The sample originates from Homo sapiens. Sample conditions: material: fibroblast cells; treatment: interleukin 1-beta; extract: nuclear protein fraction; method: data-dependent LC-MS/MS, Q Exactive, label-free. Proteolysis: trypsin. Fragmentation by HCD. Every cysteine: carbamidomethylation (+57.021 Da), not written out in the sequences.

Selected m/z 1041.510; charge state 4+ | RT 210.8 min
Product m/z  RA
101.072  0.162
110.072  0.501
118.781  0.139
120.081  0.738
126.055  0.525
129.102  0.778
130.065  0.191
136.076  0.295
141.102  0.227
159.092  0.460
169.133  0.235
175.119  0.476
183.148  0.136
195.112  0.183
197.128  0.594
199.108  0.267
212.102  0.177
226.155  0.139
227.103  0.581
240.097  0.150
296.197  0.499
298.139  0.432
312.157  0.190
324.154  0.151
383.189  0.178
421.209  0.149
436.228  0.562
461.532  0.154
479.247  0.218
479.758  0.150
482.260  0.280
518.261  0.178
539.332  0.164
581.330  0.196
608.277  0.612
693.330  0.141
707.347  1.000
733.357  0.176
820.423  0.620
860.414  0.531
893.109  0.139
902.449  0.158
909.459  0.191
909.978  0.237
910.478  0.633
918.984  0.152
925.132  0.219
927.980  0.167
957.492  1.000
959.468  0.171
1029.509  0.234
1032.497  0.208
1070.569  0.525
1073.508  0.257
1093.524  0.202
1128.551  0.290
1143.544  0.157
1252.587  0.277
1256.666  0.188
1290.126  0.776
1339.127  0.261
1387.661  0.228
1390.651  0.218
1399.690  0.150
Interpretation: KFLEWM(ox)QNPEAPPPPEPTWEEQQTSVLHLVGDNFR (0.90)
Mods: oxidation on M6
Intensity explained: 57%
Source protein: Protein disulfide-isomerase A5 (PDIA5, Q14554)
Location: 374-408
Peak assignments: [(101.07, "imm(Q)"), (110.07, "imm(H)"), (120.08, "imm(F)"), (159.09, "imm(W)"), (175.12, "y1+"), (195.11, "int PP"), (199.11, "int PT"), (212.10, "int NP"), (227.10, "int PE"), (298.14, "int PEA"), (324.15, "int PPE"), (421.21, "int PPPE"), (436.23, "y3+"), (479.25, "y8++"), (518.26, "int PPPPE"), (608.28, "y5+"), (707.35, "y6+"), (820.42, "y7+"), (860.41, "y22+++"), (925.13, "y24+++"), (957.49, "y8+"), (1029.51, "y17++"), (1070.57, "y9+"), (1093.52, "b8+"), (1128.55, "y19++"), (1256.67, "y11+"), (1290.13, "y22++"), (1390.65, "b11+")]